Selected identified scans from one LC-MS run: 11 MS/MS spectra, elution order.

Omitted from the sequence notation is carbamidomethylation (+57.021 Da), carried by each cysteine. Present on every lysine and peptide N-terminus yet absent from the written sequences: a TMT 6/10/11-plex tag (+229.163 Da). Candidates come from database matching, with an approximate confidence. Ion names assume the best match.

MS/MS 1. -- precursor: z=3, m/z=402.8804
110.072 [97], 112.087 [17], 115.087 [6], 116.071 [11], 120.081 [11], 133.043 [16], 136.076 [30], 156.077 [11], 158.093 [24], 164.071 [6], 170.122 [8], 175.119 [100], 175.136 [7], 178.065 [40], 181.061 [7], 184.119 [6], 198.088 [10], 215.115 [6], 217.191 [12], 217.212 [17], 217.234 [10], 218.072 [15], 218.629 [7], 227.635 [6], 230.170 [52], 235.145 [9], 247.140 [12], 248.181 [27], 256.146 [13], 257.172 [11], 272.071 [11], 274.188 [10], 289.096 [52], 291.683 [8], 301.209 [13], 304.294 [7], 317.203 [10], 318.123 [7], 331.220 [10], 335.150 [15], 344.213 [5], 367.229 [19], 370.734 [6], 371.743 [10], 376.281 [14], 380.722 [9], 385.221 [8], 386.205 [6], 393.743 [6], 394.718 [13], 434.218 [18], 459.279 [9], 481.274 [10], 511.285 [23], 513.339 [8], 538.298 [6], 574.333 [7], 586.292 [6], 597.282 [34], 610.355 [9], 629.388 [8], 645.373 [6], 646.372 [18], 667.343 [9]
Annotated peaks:
| m/z | ion |
|---|---|
| 175.12 | y1 |
| 335.15 | y2 |
| 434.22 | y3 |
| 597.28 | y4 |
| 367.23 | b1 |
| 184.12 | b1^2 |
| 227.64 | b2^2 |
| 511.29 | b3 |
| 256.15 | b3^2 |
| 610.36 | b4 |
| 158.09 | y1-NH3 |
| 318.12 | y2-NH3 |
| 218.63 | b2-H2O^2 |
| 247.14 | b3-H2O^2 |
| 110.07 | imm. H |
| 112.09 | imm. R-NH3 |
| 133.04 | imm. C(cam) |
| 136.08 | imm. Y |
| 230.17 | whole tag |
Potential peptides:
* HSGVYVCR, probability 0.99
Bond coverage: 7 of 7
Residues whose order the peaks leave open: none

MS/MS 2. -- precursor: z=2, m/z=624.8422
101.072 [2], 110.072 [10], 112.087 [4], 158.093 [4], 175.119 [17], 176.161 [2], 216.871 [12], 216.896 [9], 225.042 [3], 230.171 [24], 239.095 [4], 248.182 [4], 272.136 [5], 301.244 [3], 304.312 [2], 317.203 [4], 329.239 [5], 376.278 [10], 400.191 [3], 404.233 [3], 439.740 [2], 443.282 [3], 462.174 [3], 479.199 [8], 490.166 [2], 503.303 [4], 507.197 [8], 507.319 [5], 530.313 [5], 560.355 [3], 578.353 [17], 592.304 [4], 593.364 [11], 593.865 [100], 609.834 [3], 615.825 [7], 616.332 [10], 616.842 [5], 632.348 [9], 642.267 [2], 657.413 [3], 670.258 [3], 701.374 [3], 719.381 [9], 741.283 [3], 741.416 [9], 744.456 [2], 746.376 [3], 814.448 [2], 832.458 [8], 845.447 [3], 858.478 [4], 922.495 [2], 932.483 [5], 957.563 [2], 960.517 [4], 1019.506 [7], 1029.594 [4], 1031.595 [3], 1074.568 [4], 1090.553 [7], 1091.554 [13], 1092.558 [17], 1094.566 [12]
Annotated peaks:
| m/z | ion |
|---|---|
| 175.12 | y1 |
| 530.31 | y4 |
| 746.38 | y6 |
| 845.45 | y7 |
| 932.48 | y8 |
| 317.20 | b1 |
| 404.23 | b2 |
| 503.30 | b3 |
| 632.35 | b4 |
| 719.38 | b5 |
| 832.46 | b6 |
| 960.52 | b7 |
| 1074.57 | b8 |
| 158.09 | y1-NH3 |
| 272.14 | y2-NH3 |
| 400.19 | y3-NH3 |
| 701.37 | b5-H2O |
| 814.45 | b6-H2O |
| 615.83 | parent-H2O^2 |
| 616.33 | parent-NH3^2 |
| 101.07 | imm. Q |
| 112.09 | imm. R-NH3 |
| 230.17 | whole tag |
Potential peptides:
* SSVESLQNR, probability 0.99
Bond coverage: 8 of 8
Residues whose order the peaks leave open: none

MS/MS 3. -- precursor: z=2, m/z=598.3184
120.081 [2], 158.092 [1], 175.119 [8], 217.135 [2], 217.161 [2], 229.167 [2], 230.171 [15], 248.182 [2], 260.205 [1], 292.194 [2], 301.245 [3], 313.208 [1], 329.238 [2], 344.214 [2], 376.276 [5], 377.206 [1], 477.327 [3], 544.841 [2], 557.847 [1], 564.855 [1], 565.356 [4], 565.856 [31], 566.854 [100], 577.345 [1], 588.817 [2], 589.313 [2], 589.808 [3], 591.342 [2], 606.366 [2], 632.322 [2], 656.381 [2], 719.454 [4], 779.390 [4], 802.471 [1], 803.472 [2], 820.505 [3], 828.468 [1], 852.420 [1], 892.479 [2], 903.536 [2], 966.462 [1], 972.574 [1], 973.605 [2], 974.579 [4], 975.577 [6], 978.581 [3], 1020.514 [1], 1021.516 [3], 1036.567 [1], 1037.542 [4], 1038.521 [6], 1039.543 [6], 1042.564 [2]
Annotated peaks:
| m/z | ion |
|---|---|
| 175.12 | y1 |
| 852.42 | y7 |
| 344.21 | b1 |
| 632.32 | b4 |
| 779.39 | b5 |
| 892.48 | b6 |
| 1021.52 | b7 |
| 158.09 | y1-NH3 |
| 589.31 | parent-H2O^2 |
| 589.81 | parent-NH3^2 |
| 120.08 | imm. F |
| 230.17 | whole tag |
Potential peptides:
* NSSNFIER, probability 0.90
Bond coverage: 5 of 7
Residues whose order the peaks leave open: S2-N4

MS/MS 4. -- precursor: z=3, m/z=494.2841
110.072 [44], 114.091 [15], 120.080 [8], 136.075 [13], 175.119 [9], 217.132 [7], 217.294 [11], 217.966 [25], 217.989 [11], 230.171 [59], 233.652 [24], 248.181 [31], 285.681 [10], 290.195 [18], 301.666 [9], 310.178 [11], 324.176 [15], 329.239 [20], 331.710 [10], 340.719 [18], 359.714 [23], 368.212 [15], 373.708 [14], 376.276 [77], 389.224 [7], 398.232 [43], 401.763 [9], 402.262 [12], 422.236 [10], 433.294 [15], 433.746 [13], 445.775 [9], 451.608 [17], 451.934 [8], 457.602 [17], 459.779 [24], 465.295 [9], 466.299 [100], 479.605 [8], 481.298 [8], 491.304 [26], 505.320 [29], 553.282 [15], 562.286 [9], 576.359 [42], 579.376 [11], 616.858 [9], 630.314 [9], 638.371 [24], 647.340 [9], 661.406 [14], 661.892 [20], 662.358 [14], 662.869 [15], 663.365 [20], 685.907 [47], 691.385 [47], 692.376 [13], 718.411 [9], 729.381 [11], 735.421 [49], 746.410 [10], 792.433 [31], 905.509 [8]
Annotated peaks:
| m/z | ion |
|---|---|
| 376.28 | y1 |
| 491.30 | y2 |
| 638.37 | y3 |
| 735.42 | y4 |
| 368.21 | y4^2 |
| 647.34 | b3 |
| 324.18 | b3^2 |
| 746.41 | b4 |
| 373.71 | b4^2 |
| 422.24 | b5^2 |
| 553.28 | b7^2 |
| 630.31 | b3-NH3 |
| 729.38 | b4-NH3 |
| 120.08 | imm. F |
| 230.17 | whole tag |
Potential peptides:
* RCTVPFDK, probability 0.99
Bond coverage: 5 of 7
Residues whose order the peaks leave open: R1-T3

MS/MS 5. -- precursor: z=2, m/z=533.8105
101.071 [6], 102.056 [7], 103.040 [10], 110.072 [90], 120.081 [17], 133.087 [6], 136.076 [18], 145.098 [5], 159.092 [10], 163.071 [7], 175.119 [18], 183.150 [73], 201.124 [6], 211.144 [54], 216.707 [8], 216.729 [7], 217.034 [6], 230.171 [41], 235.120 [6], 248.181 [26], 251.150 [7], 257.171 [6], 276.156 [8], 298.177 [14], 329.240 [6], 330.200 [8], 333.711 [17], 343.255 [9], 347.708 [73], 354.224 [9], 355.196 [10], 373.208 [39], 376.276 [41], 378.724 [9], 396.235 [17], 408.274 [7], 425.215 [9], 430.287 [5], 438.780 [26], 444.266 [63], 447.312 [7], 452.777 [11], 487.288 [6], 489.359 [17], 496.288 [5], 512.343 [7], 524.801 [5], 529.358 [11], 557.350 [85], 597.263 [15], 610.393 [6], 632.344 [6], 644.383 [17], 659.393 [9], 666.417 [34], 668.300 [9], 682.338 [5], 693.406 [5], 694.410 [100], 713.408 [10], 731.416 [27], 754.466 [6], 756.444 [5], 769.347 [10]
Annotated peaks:
| m/z | ion |
|---|---|
| 163.07 | y2 |
| 276.16 | y3 |
| 373.21 | y4 |
| 329.24 | b1 |
| 444.27 | b2 |
| 557.35 | b3 |
| 694.41 | b4 |
| 347.71 | b4^2 |
| 396.24 | b5^2 |
| 452.78 | b6^2 |
| 496.29 | b7^2 |
| 355.20 | y4-H2O |
| 487.29 | b7-H2O^2 |
| 529.36 | a3 |
| 666.42 | a4 |
| 524.80 | parent-H2O^2 |
| 183.15 | internal PL-CO |
| 201.12 | internal LS |
| 211.14 | internal PL |
| 235.12 | internal HP |
| 251.15 | internal LH |
| 298.18 | internal PLS |
| 110.07 | imm. H |
| 230.17 | whole tag |
Potential peptides:
* VDLHPLSG, probability 0.99
Bond coverage: 7 of 7
Residues whose order the peaks leave open: none

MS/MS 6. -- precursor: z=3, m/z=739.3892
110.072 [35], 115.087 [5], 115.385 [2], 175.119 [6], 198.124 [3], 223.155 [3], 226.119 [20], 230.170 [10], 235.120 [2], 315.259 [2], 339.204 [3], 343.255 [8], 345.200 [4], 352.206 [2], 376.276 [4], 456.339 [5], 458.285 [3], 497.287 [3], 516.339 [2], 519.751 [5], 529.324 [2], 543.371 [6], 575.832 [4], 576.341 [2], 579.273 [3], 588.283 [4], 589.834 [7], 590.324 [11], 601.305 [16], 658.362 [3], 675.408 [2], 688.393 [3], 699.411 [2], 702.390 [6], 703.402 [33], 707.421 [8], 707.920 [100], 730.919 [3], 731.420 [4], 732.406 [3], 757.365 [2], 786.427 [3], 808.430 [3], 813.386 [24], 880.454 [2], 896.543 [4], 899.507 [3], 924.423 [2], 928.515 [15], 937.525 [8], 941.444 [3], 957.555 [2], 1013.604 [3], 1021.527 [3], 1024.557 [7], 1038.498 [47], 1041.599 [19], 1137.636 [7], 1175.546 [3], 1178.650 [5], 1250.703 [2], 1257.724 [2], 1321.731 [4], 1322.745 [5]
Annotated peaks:
| m/z | ion |
|---|---|
| 175.12 | y1 |
| 601.31 | y6 |
| 813.39 | y8 |
| 941.44 | y9 |
| 1038.50 | y10 |
| 519.75 | y10^2 |
| 1175.55 | y11 |
| 588.28 | y11^2 |
| 590.32 | b3 |
| 703.40 | b4 |
| 928.52 | b6 |
| 1041.60 | b7 |
| 1178.65 | b8 |
| 589.83 | b8^2 |
| 702.39 | b10^2 |
| 808.43 | b12^2 |
| 880.45 | b14^2 |
| 1021.53 | b17^2 |
| 924.42 | y9-NH3 |
| 579.27 | y11-H2O^2 |
| 1024.56 | b7-NH3 |
| 675.41 | a4 |
| 1013.60 | a7 |
| 198.12 | internal PQ-CO |
| 226.12 | internal PQ |
| 235.12 | internal HP |
| 339.20 | internal LPQ |
| 110.07 | imm. H |
| 230.17 | whole tag |
Potential peptides:
* SCLLPQLHPQPDSGPQGR, probability 0.99
Bond coverage: 10 of 17
Residues whose order the peaks leave open: S1-L3, P5-Q6, P11-D12, S13-G14, P15-G17

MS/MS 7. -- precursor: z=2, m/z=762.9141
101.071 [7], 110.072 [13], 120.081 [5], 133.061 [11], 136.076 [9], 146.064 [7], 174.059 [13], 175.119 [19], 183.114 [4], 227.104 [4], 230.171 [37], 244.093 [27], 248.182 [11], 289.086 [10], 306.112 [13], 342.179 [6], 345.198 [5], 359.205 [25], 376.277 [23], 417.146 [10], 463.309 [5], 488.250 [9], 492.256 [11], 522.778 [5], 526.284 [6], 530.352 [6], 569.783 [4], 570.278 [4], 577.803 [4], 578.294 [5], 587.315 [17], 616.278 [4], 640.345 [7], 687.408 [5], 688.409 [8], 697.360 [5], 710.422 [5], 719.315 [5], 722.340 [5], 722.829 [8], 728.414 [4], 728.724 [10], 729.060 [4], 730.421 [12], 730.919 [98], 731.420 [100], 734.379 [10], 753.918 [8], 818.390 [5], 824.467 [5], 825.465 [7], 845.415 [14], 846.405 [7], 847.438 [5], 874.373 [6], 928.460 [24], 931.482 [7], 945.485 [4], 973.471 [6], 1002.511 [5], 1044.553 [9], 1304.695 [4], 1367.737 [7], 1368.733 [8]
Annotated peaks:
| m/z | ion |
|---|---|
| 376.28 | y1 |
| 345.20 | b1 |
| 719.32 | b4 |
| 818.39 | b5 |
| 931.48 | b6 |
| 1002.51 | b7 |
| 530.35 | y3-CH4SO |
| 230.17 | whole tag |
Potential peptides:
* DMNEVLAM[+15.9949]K, probability 0.90
Bond coverage: 6 of 8
Residues whose order the peaks leave open: M2-E4

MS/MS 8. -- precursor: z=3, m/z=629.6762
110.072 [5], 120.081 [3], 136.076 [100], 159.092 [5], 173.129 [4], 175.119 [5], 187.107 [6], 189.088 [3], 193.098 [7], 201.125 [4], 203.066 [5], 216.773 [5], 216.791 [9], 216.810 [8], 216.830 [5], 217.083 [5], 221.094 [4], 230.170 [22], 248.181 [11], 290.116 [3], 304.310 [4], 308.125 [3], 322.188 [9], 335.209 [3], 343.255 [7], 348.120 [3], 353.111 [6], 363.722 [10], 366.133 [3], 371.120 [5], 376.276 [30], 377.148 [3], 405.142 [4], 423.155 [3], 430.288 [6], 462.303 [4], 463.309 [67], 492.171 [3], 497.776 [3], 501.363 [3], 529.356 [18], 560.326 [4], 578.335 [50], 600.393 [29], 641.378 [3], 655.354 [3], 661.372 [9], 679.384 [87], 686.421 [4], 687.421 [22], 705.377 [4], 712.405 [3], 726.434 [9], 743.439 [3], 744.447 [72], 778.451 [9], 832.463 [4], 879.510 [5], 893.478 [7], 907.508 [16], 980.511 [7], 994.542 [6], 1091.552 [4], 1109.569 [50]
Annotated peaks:
| m/z | ion |
|---|---|
| 376.28 | y1 |
| 463.31 | y2 |
| 578.34 | y3 |
| 679.38 | y4 |
| 778.45 | y5 |
| 893.48 | y6 |
| 980.51 | y7 |
| 343.26 | b1 |
| 430.29 | b2 |
| 529.36 | b3 |
| 600.39 | b4 |
| 687.42 | b5 |
| 744.45 | b6 |
| 907.51 | b7 |
| 994.54 | b8 |
| 1109.57 | b9 |
| 560.33 | y3-H2O |
| 661.37 | y4-H2O |
| 726.43 | b6-H2O |
| 1091.55 | b9-H2O |
| 501.36 | a3 |
| 879.51 | a7 |
| 173.13 | internal VT-CO |
| 187.11 | internal SV |
| 189.09 | internal TD-CO |
| 193.10 | internal GY-CO |
| 201.13 | internal VT |
| 203.07 | internal SD |
| 217.08 | internal TD |
| 221.09 | internal GY |
| 290.12 | internal SGY-H2O |
| 308.13 | internal SGY |
| 348.12 | internal YSD-H2O |
| 366.13 | internal YSD |
| 423.16 | internal GYSD |
| 136.08 | imm. Y |
| 230.17 | whole tag |
Potential peptides:
* LSVASGYSDVTDSK, probability 0.99
Bond coverage: 13 of 13
Residues whose order the peaks leave open: none

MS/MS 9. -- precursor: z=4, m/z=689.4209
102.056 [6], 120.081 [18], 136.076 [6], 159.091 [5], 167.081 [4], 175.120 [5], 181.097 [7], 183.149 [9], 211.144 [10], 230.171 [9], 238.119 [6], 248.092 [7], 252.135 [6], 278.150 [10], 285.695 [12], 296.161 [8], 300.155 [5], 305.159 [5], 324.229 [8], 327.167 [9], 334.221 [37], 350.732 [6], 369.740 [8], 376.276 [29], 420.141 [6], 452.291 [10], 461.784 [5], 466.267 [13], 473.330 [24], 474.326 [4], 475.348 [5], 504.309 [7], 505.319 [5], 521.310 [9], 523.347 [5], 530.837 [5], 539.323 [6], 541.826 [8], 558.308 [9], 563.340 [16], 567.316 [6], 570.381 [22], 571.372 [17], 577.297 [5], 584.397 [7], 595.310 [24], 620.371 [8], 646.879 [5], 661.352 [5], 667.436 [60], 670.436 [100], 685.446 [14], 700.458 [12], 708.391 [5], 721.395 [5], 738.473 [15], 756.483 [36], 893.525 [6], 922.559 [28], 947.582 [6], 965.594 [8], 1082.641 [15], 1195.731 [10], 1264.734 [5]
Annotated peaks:
| m/z | ion |
|---|---|
| 376.28 | y1 |
| 473.33 | y2 |
| 570.38 | y3 |
| 285.70 | y3^2 |
| 667.44 | y4 |
| 334.22 | y4^2 |
| 738.47 | y5 |
| 369.74 | y5^2 |
| 922.56 | y7 |
| 461.78 | y7^2 |
| 584.40 | b4 |
| 685.45 | b5 |
| 756.48 | b6 |
| 1082.64 | b10 |
| 1195.73 | b11 |
| 183.15 | internal IP-CO |
| 211.14 | internal IP |
| 324.23 | internal IPI |
| 327.17 | internal PTAG |
| 452.29 | internal PILQ |
| 539.32 | internal PILQS |
| 230.17 | whole tag |
Potential peptides:
* VLAATAPTAGIPILQSVPSAPPPK, probability 0.90
Bond coverage: 11 of 23
Residues whose order the peaks leave open: V1-A4, P7-G10, P12-V17, P18-S19

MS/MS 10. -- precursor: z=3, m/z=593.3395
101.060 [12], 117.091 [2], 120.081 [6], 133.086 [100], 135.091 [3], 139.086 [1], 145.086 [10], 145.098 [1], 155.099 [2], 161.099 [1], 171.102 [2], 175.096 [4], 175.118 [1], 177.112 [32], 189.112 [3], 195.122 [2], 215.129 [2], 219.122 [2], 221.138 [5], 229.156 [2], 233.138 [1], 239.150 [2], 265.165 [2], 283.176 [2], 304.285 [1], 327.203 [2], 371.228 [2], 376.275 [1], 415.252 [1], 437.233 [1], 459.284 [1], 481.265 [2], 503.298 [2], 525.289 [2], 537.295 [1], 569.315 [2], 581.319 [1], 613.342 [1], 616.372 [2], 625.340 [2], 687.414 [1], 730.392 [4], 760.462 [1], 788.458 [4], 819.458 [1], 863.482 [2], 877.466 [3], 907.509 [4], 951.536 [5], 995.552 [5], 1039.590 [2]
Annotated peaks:
| m/z | ion |
|---|---|
| 175.12 | y1 |
| 503.30 | y4 |
| 616.37 | y5 |
| 687.41 | y6 |
| 788.46 | y7 |
| 625.34 | y11^2 |
| 730.39 | b5 |
| 877.47 | b6 |
| 120.08 | imm. F |
Potential peptides:
* EAVSNFLTALSLQR, probability 0.90
Bond coverage: 8 of 13
Residues whose order the peaks leave open: E1-V3, S4-N5, S11-Q13

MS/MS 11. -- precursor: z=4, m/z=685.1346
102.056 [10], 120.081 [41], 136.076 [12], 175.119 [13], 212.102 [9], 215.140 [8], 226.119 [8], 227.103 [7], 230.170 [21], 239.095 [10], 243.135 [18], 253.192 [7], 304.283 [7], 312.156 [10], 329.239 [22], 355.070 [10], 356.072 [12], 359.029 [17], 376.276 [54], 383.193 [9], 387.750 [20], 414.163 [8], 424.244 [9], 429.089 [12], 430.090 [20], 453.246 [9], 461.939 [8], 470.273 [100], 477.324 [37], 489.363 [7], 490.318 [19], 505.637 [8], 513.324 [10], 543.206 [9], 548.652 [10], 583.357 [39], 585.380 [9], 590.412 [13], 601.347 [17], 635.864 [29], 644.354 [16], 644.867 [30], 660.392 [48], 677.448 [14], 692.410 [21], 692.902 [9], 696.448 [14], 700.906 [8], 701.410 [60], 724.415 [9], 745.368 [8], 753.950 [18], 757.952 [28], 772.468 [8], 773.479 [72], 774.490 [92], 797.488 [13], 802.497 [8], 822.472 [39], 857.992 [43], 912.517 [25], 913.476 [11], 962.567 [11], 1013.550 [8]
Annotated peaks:
| m/z | ion |
|---|---|
| 376.28 | y1 |
| 477.32 | y2 |
| 590.41 | y3 |
| 774.49 | y5 |
| 387.75 | y5^2 |
| 962.57 | y7 |
| 329.24 | b1 |
| 513.32 | b3 |
| 660.39 | b4 |
| 773.48 | b5 |
| 414.16 | internal PNSD |
| 543.21 | internal PNSDE |
| 102.06 | imm. E |
| 120.08 | imm. F |
| 230.17 | whole tag |
Potential peptides:
* VPSFLPNSDEFSLLSTPSITK, probability 0.99
Bond coverage: 9 of 20
Residues whose order the peaks leave open: P2-S3, P6-L14, S15-T16, P17-S18

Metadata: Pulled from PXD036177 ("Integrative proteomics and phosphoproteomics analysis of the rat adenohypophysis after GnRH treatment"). In terms of species, the sample is from Rattus norvegicus. Sample details: material: adenohypophysis; multiplexed conditions: negative control and GnRH (gonadorelin) treated. The protease here was trypsin. Fragmentation: HCD; instrument: Q Exactive HF.